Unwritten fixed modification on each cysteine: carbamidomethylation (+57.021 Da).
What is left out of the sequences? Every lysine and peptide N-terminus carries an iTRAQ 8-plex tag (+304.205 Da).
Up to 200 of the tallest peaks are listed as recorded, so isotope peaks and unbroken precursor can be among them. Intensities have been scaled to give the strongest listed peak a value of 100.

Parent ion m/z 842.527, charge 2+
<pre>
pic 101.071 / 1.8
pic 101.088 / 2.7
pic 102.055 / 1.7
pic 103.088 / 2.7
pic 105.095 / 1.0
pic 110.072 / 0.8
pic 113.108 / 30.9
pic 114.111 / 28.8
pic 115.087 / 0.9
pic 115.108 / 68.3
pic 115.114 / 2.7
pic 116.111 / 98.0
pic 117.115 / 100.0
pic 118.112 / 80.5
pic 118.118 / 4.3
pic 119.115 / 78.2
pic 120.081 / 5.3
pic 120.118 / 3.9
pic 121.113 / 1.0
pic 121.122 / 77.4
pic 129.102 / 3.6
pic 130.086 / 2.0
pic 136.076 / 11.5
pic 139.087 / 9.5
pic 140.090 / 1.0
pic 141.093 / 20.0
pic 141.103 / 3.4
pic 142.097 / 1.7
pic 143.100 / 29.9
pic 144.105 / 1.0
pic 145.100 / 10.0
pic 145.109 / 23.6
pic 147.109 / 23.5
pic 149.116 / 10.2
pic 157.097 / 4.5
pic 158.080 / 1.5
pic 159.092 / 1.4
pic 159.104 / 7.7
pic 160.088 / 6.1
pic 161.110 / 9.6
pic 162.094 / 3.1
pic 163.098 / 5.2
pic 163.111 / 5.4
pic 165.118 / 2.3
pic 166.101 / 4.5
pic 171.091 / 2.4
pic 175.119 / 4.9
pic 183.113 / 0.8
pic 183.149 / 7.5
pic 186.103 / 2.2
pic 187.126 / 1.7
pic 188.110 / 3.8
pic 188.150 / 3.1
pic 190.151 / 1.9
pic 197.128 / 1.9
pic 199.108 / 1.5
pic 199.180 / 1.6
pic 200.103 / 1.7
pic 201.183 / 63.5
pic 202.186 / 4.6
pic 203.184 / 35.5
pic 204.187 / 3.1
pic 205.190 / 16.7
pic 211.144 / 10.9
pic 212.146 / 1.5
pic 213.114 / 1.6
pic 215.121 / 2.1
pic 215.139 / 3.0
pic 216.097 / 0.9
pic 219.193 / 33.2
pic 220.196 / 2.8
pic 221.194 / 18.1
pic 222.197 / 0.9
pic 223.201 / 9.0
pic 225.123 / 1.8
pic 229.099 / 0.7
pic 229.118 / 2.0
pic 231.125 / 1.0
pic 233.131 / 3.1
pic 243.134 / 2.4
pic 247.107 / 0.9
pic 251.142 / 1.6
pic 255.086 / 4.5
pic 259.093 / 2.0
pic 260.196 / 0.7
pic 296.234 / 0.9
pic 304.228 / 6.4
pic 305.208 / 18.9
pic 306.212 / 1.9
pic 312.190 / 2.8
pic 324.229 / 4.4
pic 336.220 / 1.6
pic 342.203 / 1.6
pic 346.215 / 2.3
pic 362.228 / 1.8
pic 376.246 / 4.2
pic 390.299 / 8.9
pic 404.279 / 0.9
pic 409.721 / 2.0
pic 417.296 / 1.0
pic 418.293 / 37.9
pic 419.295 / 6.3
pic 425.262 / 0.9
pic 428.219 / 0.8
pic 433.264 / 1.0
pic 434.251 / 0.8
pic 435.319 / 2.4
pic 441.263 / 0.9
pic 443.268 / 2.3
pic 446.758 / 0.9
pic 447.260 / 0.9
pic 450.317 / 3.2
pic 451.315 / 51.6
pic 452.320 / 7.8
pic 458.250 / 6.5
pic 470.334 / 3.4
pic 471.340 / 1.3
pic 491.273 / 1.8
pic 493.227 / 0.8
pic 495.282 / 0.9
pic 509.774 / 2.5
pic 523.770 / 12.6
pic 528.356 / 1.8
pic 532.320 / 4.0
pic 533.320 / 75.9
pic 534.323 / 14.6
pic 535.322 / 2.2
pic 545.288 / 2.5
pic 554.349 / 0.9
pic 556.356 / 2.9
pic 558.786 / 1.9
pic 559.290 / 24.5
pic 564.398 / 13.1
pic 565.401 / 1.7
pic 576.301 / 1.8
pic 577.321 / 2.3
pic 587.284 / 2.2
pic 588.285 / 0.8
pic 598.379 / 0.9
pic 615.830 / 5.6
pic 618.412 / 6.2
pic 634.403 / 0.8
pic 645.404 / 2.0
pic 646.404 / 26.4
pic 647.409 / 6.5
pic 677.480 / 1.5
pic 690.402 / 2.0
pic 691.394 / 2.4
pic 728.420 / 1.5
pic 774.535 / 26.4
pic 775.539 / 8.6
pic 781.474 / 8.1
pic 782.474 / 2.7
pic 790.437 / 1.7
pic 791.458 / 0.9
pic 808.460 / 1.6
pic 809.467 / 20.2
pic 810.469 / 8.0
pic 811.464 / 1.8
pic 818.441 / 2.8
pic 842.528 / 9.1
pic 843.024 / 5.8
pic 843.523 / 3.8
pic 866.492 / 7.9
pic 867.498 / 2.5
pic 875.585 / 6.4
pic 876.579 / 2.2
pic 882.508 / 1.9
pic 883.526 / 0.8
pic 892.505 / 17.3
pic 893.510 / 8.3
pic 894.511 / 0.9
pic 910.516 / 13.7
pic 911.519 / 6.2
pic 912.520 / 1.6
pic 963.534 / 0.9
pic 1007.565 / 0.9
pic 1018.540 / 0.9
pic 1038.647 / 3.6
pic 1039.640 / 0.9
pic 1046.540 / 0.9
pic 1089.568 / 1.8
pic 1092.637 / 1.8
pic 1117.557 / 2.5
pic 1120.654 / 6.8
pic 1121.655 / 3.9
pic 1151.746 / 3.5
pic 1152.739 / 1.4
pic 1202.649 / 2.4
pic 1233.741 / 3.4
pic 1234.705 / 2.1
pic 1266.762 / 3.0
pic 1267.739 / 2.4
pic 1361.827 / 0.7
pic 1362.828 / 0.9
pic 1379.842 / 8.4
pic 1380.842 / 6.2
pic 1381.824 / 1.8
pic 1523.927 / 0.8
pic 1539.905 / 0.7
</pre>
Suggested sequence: LDLYTPLIK
Reliability: 99%
Alternatives: nothing close
Theoretical neutral mass: 1683.0432 Da | Cleavages seen: 8 of 8 | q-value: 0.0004 | Species: Microcystis aeruginosa | Observed mass: 1683.039 Da
Ions assigned:
m/z 113.11: reporter
m/z 114.11: reporter
m/z 115.11: reporter
m/z 115.11: reporter
m/z 116.11: reporter
m/z 117.12: reporter
m/z 118.11: reporter
m/z 118.12: reporter
m/z 119.12: reporter
m/z 120.12: reporter
m/z 121.11: reporter
m/z 121.12: reporter
m/z 136.08: imm(Y)
m/z 312.19: TPL internal
m/z 324.23: PLI internal
m/z 390.30: a1
m/z 418.29: b1
m/z 419.30: b1 isotope
m/z 451.32: y1
m/z 452.32: y1 isotope
m/z 493.23: DLYT internal
m/z 533.32: b2
m/z 534.32: b2 isotope
m/z 535.32: b2 2nd isotope
m/z 564.40: y2
m/z 565.40: y2 isotope
m/z 618.41: a3
m/z 646.40: b3
m/z 647.41: b3 isotope
m/z 677.48: y3
m/z 774.54: y4
m/z 775.54: y4 isotope
m/z 781.47: a4
m/z 782.47: a4 isotope
m/z 791.46: b4-18
m/z 809.47: b4
m/z 810.47: b4 isotope
m/z 842.53: p^2
m/z 843.02: p^2 isotope
m/z 843.52: p^2 2nd isotope
m/z 875.59: y5
m/z 892.51: b5-18
m/z 893.51: b5-18 isotope
m/z 894.51: b5-18 2nd isotope
m/z 910.52: b5
m/z 911.52: b5 isotope
m/z 912.52: b5 2nd isotope
m/z 1007.57: b6
m/z 1038.65: y6
m/z 1120.65: b7
m/z 1121.66: b7 isotope
m/z 1233.74: b8
m/z 1266.76: y8

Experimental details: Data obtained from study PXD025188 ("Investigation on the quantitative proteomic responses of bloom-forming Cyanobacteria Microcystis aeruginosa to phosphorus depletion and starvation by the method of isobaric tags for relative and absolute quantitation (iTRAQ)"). organism=Microcystis aeruginosa. The sample: strain: FACHB-905; material: cells; medium: BG-11 with varied phosphorus; time: 7 days; mixed conditions: phosphorus 5.4 mg/L (2 replicates), 0.054 mg/L (3 replicates), 0 mg/L (3 replicates); fraction: SCX fraction 5. Protease used: trypsin. These are HCD spectra acquired on Q Exactive HF.